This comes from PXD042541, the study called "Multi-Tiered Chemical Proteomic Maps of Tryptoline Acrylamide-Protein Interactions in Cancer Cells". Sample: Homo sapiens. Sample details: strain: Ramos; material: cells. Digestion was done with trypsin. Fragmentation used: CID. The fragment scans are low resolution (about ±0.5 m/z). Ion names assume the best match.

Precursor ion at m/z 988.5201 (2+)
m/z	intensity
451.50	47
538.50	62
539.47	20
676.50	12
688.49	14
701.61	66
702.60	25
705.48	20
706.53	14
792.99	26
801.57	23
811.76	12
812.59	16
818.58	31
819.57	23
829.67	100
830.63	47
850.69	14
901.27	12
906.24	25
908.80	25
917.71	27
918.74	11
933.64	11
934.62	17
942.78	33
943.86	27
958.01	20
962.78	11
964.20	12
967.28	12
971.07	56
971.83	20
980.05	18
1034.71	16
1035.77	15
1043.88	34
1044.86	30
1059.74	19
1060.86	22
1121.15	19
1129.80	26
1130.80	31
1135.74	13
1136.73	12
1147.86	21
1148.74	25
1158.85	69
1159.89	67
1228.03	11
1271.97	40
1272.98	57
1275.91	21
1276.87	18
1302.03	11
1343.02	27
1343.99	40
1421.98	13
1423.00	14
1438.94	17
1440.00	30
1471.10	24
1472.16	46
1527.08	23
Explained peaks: 451.50 = y1, 538.50 = y2, 539.47 = y2 isotope, 688.49 = b7-NH3, 701.61 = y3, 702.60 = y3 isotope, 705.48 = b7, 801.57 = b8-NH3, 812.59 = y4-NH3, 818.58 = b8, 829.67 = y4, 830.63 = y4 isotope, 933.64 = b9, 942.78 = y5, 1034.71 = b10, 1043.88 = y6, 1129.80 = b11-H2O, 1147.86 = b11, 1158.85 = y7, 1271.97 = y8, 1275.91 = b12, 1276.87 = b12 isotope, 1343.02 = y9, 1438.94 = b13, 1471.10 = y11
What it could be:
* NYDIGAALDTIQYSK(tmtpro) (confidence 99%)
Precursor mass error: +1.7 ppm | Bond coverage: 10 of 14 | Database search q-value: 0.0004 | Source protein: Sequestosome-1 (SQSTM1, Q13501) | Position in protein: 421-435 | Protein's organism: Homo sapiens | Neutral mass: 1975.026 Da